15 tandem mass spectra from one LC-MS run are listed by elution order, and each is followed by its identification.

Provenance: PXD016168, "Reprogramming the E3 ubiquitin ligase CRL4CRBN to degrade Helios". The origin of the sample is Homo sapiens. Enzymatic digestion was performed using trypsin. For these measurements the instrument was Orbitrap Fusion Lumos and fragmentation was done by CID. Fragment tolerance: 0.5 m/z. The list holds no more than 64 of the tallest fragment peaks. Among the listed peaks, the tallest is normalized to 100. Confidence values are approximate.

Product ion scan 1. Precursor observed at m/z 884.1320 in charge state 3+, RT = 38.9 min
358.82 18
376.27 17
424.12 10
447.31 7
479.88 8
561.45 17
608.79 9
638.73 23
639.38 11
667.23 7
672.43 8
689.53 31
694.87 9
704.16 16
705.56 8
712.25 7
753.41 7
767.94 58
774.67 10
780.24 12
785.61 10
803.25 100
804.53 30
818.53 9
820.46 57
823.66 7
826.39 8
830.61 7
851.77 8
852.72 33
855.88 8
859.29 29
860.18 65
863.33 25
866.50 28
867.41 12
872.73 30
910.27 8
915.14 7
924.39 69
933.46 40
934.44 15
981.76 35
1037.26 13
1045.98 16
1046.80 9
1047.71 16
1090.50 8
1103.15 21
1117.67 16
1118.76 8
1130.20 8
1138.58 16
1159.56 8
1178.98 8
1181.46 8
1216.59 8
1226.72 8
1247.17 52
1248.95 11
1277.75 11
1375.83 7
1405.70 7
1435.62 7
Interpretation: [TMT6plex]-K[TMT6plex]EENSTEEQALEDQNAK[TMT6plex]
Confidence: secure, 99%
Modifications: a TMT 6/10/11-plex tag on the N-terminus, a TMT 6/10/11-plex tag on K1 and a TMT 6/10/11-plex tag on K17; Intensity explained: 37%; From protein: Something about silencing protein 10 (UTP3, Q9NQZ2)
Fragment annotation:
ion	m/z
b2++	358.82
y1	376.27
y2	447.31
y3	561.45
y4-NH3	672.43
y4	689.53
y12++ or b10++	803.25
y5	804.53
b12-H2O++	915.14
b12++	924.39
y6	933.46
y6 isotope	934.44
b13++	981.76
b14++	1045.98
y8	1117.67
y8 isotope	1118.76
b8	1405.70

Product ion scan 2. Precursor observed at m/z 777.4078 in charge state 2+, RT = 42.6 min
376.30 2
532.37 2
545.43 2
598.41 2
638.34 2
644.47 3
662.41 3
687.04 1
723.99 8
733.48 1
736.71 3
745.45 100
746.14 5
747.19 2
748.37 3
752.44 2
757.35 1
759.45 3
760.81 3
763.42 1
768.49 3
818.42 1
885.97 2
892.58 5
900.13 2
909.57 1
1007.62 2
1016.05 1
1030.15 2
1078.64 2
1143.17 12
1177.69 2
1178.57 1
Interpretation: [TMT6plex]-M[Oxidation]VADEC[Carbamidomethyl]LNK[TMT6plex]
Confidence: probable, 90%
Modifications: a TMT 6/10/11-plex tag on the N-terminus, oxidation on M1, carbamidomethylation on C6 and a TMT 6/10/11-plex tag on K9; Intensity explained: 62%; From protein: Huntingtin (HTT, P42858)
Fragment annotation:
ion	m/z
b4-H2O	644.47
b4	662.41
y4-H2O	745.45
precursor-H2O++	768.49
y5	892.58

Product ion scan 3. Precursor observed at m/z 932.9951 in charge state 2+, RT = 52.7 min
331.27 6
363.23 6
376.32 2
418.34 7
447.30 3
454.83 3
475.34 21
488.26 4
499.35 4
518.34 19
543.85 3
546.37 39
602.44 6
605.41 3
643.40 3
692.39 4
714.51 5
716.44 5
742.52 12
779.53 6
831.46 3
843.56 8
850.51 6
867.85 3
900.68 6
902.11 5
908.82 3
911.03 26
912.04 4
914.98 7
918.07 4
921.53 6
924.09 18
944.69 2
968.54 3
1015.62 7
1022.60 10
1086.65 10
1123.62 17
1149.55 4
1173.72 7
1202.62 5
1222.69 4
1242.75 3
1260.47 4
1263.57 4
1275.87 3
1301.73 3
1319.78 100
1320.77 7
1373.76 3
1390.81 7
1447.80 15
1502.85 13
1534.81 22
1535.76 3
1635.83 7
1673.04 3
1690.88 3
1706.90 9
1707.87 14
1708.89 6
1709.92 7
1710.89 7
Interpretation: [TMT6plex]-TSGAPVTTAASSLETSR
Confidence: secure, 99%
Modifications: a TMT 6/10/11-plex tag on the N-terminus; Intensity explained: 71%; From protein: Leukosialin (SPN, P16150)
Fragment annotation:
ion	m/z
b1	331.27
y3	363.23
b2	418.34
a3	447.30
b3	475.34
a4	518.34
b4	546.37
y5	605.41
b5	643.40
y6	692.39
a6	714.51
b6	742.52
y7	779.53
b7	843.56
y8	850.51
y9	921.53
precursor-H2O++	924.09
b8	944.69
b9	1015.62
y10	1022.60
b10	1086.65
y11	1123.62
b11	1173.72
y12	1222.69
b12-H2O	1242.75
y13-H2O	1301.73
y13	1319.78
y13 isotope	1320.77
y14	1390.81
y15	1447.80
b14	1502.85
y16	1534.81
y16 isotope	1535.76
b16-H2O	1673.04
b16	1690.88

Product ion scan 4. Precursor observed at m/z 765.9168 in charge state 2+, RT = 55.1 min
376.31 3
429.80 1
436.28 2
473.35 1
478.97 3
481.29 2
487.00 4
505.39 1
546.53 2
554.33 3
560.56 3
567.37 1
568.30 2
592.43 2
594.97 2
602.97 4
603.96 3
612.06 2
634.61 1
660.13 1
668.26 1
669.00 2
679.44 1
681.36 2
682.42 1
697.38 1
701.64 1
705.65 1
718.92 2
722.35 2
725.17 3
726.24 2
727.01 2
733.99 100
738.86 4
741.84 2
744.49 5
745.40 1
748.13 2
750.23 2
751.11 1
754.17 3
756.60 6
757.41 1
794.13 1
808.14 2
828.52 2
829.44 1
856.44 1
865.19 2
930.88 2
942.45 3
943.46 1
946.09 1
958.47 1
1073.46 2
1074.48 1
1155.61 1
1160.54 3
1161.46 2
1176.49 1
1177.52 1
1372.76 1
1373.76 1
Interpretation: [TMT6plex]-SFSQM[Oxidation]ISEK[TMT6plex]
Confidence: probable, 90%
Modifications: a TMT 6/10/11-plex tag on the N-terminus, oxidation on M5 and a TMT 6/10/11-plex tag on K9; Intensity explained: 1%; From protein: Unconventional myosin-IXb (MYO9B, Q13459)
Fragment annotation:
ion	m/z
y1	376.31

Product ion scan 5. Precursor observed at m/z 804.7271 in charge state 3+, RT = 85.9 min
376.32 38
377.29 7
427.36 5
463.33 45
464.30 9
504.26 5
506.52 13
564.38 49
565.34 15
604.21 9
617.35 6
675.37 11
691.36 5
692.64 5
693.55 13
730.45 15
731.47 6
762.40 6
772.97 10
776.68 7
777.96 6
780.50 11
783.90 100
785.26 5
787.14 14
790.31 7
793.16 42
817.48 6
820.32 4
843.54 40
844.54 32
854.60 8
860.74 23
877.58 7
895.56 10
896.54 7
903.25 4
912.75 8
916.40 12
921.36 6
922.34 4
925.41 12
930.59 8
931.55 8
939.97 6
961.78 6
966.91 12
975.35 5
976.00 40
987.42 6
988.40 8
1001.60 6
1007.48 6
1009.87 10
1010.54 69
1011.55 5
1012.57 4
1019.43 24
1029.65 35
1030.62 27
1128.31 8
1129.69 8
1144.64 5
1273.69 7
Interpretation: [TMT6plex]-DGTNLLSVDEDEDSETSK[TMT6plex]
Confidence: secure, 99%
Modifications: a TMT 6/10/11-plex tag on the N-terminus and a TMT 6/10/11-plex tag on K18; Intensity explained: 45%; From protein: Sentrin-specific protease 6 (SENP6, Q9GZR1)
Fragment annotation:
ion	m/z
y1	376.32
y1 isotope	377.29
y2	463.33
y2 isotope	464.30
y3	564.38
y3 isotope	565.34
b4	617.35
y4-H2O	675.37
y4	693.55
b5	730.45
b5 isotope	731.47
y5-H2O	762.40
y5	780.50
b6	843.54
b14++	860.74
y6-H2O	877.58
y6	895.56
b7	930.59
a8	1001.60
y7-NH3	1007.48
b17++	1019.43
b8	1029.65
b8 isotope	1030.62
b9	1144.64
b10	1273.69

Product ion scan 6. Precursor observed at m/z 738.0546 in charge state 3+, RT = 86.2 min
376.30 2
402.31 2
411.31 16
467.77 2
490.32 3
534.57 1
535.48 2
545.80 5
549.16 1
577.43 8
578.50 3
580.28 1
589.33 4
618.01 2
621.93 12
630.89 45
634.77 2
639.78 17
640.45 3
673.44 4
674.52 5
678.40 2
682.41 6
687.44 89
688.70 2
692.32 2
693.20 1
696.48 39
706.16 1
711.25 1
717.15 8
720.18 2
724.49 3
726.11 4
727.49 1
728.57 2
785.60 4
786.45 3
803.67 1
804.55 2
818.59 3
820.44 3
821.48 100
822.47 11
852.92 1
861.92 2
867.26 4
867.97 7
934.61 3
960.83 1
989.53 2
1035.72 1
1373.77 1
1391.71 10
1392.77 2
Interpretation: [TMT6plex]-THYIC[Carbamidomethyl]GESTIPFSNK[TMT6plex]
Confidence: secure, 99%
Modifications: a TMT 6/10/11-plex tag on the N-terminus, carbamidomethylation on C5 and a TMT 6/10/11-plex tag on K15; Intensity explained: 79%; From protein: Zinc finger protein 776 (ZNF776, Q68DI1)
Fragment annotation:
ion	m/z
y1	376.30
y5++	411.31
y6++	467.77
y2	490.32
b7++	545.80
y3	577.43
y3 isotope	578.50
b8++	589.33
b9-H2O++	630.89
b9++	639.78
b10-H2O++	687.44
b10++	696.48
y4	724.49
y5-NH3	804.55
b12++	818.59
y5	821.48
y5 isotope	822.47
y6	934.61
y7	1035.72
b10	1391.71
b10 isotope	1392.77

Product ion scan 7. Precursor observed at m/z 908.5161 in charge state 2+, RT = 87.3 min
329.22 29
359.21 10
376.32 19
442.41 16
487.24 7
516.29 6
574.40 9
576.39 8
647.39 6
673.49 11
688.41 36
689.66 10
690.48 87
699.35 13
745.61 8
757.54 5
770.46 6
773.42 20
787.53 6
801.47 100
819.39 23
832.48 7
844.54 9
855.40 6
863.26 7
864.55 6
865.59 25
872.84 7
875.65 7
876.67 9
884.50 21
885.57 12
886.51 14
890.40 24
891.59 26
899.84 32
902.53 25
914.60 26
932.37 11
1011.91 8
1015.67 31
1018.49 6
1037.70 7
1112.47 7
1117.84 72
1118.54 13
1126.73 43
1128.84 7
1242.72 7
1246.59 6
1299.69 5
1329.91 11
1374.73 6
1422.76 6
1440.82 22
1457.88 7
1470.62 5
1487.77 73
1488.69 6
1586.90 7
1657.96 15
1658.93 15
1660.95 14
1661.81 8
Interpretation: [TMT6plex]-EQSNLLPDNSLK[TMT6plex]
Confidence: secure, 99%
Modifications: a TMT 6/10/11-plex tag on the N-terminus and a TMT 6/10/11-plex tag on K12; Intensity explained: 50%; From protein: Beta/gamma crystallin domain-containing protein 1 (CRYBG1, Q9Y4K1)
Fragment annotation:
ion	m/z
b1	359.21
y1	376.32
b2	487.24
b3	574.40
y3	576.39
y4-NH3	673.49
b4	688.41
y4	690.48
a5	773.42
y5-H2O	787.53
b5	801.47
y6-H2O	884.50
precursor-H2O++	899.84
y6	902.53
b6	914.60
y7	1015.67
b8	1126.73
y8	1128.84
y9	1242.72
a10	1299.69
y10	1329.91
b11-H2O	1422.76
b11	1440.82
y11	1457.88

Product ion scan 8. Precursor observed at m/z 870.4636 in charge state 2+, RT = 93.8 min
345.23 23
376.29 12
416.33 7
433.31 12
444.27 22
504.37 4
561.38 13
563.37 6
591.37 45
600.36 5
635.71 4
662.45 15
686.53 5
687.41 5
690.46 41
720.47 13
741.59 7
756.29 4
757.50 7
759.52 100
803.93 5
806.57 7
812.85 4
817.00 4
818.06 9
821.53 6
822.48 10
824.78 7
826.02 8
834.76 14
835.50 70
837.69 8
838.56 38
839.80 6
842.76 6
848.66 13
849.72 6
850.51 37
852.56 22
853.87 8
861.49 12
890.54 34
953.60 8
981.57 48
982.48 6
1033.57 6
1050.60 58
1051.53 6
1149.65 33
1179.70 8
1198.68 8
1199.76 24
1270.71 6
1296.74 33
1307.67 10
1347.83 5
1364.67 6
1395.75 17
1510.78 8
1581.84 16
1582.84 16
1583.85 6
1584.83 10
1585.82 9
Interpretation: [TMT6plex]-DVFVC[Carbamidomethyl]MPTGAGK[TMT6plex]
Confidence: secure, 99%
Modifications: a TMT 6/10/11-plex tag on the N-terminus, carbamidomethylation on C5 and a TMT 6/10/11-plex tag on K12; Intensity explained: 61%; From protein: ATP-dependent DNA helicase Q5 (RECQL5, O94762)
Fragment annotation:
ion	m/z
b1	345.23
y1	376.29
y2	433.31
b2	444.27
y3	504.37
y4	561.38
a3	563.37
b3	591.37
y5	662.45
b4	690.46
y6-H2O	741.59
y6	759.52
a5	822.48
b5	850.51
precursor-H2O++	861.49
y7	890.54
a6	953.60
b6	981.57
b6 isotope	982.48
y8-NH3	1033.57
y8	1050.60
y8 isotope	1051.53
y9	1149.65
b8	1179.70
y10	1296.74
b10	1307.67
b11	1364.67
y11	1395.75

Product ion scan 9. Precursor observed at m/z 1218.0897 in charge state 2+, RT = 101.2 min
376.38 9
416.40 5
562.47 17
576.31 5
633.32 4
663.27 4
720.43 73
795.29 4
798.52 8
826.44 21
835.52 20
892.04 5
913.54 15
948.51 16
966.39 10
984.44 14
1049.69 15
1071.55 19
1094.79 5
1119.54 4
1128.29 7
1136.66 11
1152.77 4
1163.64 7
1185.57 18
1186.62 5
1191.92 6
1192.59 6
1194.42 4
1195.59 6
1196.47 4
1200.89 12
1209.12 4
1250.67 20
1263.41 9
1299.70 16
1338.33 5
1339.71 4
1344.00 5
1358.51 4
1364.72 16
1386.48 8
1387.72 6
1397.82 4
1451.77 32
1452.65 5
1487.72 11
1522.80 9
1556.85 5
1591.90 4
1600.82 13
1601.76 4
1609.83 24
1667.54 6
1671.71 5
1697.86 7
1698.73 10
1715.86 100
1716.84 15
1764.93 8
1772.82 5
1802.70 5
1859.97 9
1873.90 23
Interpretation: [TMT6plex]-WC[Carbamidomethyl]SYSASNNSTIDSAWK[TMT6plex]
Confidence: secure, 99%
Modifications: a TMT 6/10/11-plex tag on the N-terminus, carbamidomethylation on C2 and a TMT 6/10/11-plex tag on K17; Intensity explained: 81%; From protein: E3 ubiquitin-protein ligase HUWE1 (HUWE1, Q7Z6Z7)
Fragment annotation:
ion	m/z
y1	376.38
b1	416.40
y2	562.47
b2	576.31
y3	633.32
b3	663.27
y4	720.43
a4	798.52
b4	826.44
y5	835.52
b5	913.54
y6	948.51
b6-H2O	966.39
b6	984.44
y7	1049.69
b7	1071.55
y8	1136.66
b8	1185.57
b8 isotope	1186.62
precursor-H2O++	1209.12
y9	1250.67
b9	1299.70
y10	1364.72
y11	1451.77
y11 isotope	1452.65
b11	1487.72
y12	1522.80
y13-H2O	1591.90
b12	1600.82
b12 isotope	1601.76
y13	1609.83
b13-H2O	1697.86
b13-NH3	1698.73
b13	1715.86
b13 isotope	1716.84
y14	1772.82
y15	1859.97
b15	1873.90

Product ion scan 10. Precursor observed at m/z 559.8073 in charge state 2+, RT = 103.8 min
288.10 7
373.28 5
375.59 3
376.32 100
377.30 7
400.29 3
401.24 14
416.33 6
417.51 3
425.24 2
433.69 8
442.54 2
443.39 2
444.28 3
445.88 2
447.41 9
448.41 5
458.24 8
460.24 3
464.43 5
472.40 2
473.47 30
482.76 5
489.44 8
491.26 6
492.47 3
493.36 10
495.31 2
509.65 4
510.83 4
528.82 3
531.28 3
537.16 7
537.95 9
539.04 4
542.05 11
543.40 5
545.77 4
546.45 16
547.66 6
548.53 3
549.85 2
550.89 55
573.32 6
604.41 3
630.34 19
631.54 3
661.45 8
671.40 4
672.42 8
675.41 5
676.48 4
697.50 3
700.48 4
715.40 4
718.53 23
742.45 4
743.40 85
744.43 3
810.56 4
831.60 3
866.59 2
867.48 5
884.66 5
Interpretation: [Acetyl]-MNLGDGLK[TMT6plex]
Confidence: secure, 99%
Modifications: acetylation on the N-terminus and a TMT 6/10/11-plex tag on K8; Intensity explained: 66%; From protein: Coiled-coil domain-containing protein 66 (CCDC66, A2RUB6)
Fragment annotation:
ion	m/z
b2	288.10
a3	373.28
y1	376.32
y1 isotope	377.30
b3	401.24
b4	458.24
y2-NH3	472.40
y7++	473.47
y2	489.44
y3	546.45
precursor-H2O++	550.89
b5	573.32
b6	630.34
y4	661.45
y5-H2O	700.48
y5	718.53
b7	743.40
b7 isotope	744.43
y6	831.60

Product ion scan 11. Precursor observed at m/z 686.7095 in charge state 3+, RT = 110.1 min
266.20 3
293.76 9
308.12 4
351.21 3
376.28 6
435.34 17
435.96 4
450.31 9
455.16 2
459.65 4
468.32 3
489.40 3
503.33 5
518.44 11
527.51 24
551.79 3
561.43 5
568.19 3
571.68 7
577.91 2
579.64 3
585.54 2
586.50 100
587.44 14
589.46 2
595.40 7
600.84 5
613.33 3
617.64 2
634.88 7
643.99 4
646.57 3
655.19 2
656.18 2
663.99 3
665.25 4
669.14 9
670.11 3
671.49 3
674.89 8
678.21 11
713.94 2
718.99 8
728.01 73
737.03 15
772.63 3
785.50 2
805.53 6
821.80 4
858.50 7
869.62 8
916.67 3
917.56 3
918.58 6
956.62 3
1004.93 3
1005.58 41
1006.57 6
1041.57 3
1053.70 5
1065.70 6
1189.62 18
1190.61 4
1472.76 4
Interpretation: [TMT6plex]-ETEGPDFPSPSVPLK[TMT6plex]
Confidence: secure, 99%
Modifications: a TMT 6/10/11-plex tag on the N-terminus and a TMT 6/10/11-plex tag on K15; Intensity explained: 76%; From protein: Synaptotagmin-like protein 1 (SYTL1, Q8IYJ3)
Fragment annotation:
ion	m/z
y3++	293.76
y1	376.28
y6++	435.34
y2	489.40
b7++	503.33
y8-H2O++	518.44
y8++	527.51
b8++	551.79
a3	561.43
y3	586.50
y3 isotope	587.44
b3	589.46
b9++	595.40
y9++	600.84
b10-H2O++	634.88
b10++	643.99
b11-H2O++	678.21
b12-H2O++	728.01
b12++	737.03
y5	772.63
b13++	785.50
b6	858.50
y6	869.62
y7	956.62
b7	1005.58
b7 isotope	1006.57
y8	1053.70
b9	1189.62
b9 isotope	1190.61
b12	1472.76

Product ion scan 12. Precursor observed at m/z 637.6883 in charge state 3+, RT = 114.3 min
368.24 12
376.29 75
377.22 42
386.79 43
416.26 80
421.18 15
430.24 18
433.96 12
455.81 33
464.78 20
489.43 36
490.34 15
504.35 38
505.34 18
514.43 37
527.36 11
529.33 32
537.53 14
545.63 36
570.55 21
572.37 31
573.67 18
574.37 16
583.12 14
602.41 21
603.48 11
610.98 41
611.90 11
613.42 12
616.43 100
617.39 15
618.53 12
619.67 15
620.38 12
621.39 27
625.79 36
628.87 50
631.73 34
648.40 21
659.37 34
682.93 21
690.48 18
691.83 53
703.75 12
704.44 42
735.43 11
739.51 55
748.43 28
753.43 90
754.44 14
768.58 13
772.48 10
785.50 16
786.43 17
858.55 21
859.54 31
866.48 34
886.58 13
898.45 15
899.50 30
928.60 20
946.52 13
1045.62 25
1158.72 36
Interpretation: [TMT6plex]-SPSSALSSVLHSIPSGR
Confidence: secure, 98%
Modifications: a TMT 6/10/11-plex tag on the N-terminus; Intensity explained: 43%; From protein: FYVE, RhoGEF and PH domain-containing protein 6 (FGD6, Q6ZV73)
Fragment annotation:
ion	m/z
y4	416.26
y8++	433.96
b8-H2O++	464.78
b9-H2O++	514.43
y5	529.33
y11++	570.55
y6	616.43
y6 isotope	617.39
precursor-H2O+++	631.73
b11++	648.40
b5	659.37
b12-H2O++	682.93
b12++	691.83
y7-H2O	735.43
b13++	748.43
y7	753.43
b6	772.48
b7	859.54
y8	866.48
b8	946.52
b9	1045.62
b10	1158.72

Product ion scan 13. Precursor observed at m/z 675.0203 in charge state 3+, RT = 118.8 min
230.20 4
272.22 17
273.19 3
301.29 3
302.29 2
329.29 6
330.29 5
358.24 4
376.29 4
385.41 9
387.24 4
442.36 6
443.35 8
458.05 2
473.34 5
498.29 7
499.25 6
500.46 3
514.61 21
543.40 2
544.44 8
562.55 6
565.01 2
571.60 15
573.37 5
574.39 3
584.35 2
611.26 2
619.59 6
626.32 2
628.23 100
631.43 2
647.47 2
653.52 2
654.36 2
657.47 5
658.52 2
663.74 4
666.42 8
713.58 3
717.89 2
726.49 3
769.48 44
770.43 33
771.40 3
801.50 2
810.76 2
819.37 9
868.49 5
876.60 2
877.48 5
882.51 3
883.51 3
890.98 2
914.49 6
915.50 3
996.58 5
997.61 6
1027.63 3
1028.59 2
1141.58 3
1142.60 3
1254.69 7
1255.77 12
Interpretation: [TMT6plex]-QPEESNLNLPVWDPR
Confidence: secure, 99%
Modifications: a TMT 6/10/11-plex tag on the N-terminus; Intensity explained: 57%; From protein: Poly(A) polymerase gamma (PAPOLG, Q9BWT3)
Fragment annotation:
ion	m/z
y2	272.22
b1	358.24
y6++	385.41
y3	387.24
b7++	514.61
b8++	571.60
y4	573.37
y4 isotope	574.39
b3	584.35
b9++	628.23
y5-H2O	654.36
y6	769.48
b12++	819.37
b13++	876.60
y7	882.51
b6	914.49
b6 isotope	915.50
y8	996.58
b7	1027.63
b7 isotope	1028.59
b8	1141.58
b9	1254.69

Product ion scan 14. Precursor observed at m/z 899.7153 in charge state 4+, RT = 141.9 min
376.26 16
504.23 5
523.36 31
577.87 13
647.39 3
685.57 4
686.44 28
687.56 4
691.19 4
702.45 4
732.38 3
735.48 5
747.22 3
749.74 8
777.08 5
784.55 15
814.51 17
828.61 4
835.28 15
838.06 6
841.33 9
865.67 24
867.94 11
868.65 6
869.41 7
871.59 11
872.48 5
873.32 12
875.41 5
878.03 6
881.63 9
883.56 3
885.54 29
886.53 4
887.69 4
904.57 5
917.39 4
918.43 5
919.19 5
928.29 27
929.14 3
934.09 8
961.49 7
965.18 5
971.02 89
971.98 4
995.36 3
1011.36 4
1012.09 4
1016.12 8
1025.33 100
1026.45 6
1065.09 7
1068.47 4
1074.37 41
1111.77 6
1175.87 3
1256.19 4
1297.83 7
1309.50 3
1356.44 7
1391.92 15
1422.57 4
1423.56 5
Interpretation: [TMT6plex]-RPASHQTFPLQQESGQTVEC[Carbamidomethyl]TVAQYFK[TMT6plex]
Confidence: secure, 99%
Modifications: a TMT 6/10/11-plex tag on the N-terminus, carbamidomethylation on C20 and a TMT 6/10/11-plex tag on K27; Intensity explained: 63%; From protein: Protein argonaute-2 (AGO2, Q9UKV8)
Fragment annotation:
ion	m/z
y1	376.26
y2	523.36
b8++	577.87
y3	686.44
y3 isotope	687.56
b19+++	784.55
y4	814.51
y13-H2O++ or b21+++	871.59
b13++	875.41
y5	885.54
y5 isotope	886.53
b23+++	928.29
b24+++	971.02
b25+++	1025.33
b26+++	1074.37
b18++	1111.77
b20++	1256.19
b22++	1356.44
b23++	1391.92

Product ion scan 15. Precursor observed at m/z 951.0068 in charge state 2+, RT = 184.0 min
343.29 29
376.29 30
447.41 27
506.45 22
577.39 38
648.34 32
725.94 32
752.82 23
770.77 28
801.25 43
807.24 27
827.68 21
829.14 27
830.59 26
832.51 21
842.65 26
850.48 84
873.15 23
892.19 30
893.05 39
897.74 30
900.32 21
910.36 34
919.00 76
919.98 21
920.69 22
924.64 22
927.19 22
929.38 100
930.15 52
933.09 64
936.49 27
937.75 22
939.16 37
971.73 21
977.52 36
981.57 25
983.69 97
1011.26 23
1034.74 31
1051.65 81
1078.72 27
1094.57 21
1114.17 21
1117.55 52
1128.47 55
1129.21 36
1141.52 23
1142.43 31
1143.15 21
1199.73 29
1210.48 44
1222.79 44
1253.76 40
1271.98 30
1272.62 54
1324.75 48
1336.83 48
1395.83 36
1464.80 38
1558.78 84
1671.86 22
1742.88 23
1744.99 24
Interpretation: [TMT6plex]-LYAASDMLQLEYVR
Confidence: secure, 99%
Modifications: a TMT 6/10/11-plex tag on the N-terminus; Intensity explained: 28%
Fragment annotation:
ion	m/z
b1	343.29
b2	506.45
b3	577.39
b4	648.34
b6-H2O	832.51
b6	850.48
y7	920.69
b7	981.57
y8	1051.65
b8	1094.57
b9	1222.79
y10	1253.76
y11	1324.75
y12	1395.83
b11	1464.80
y13	1558.78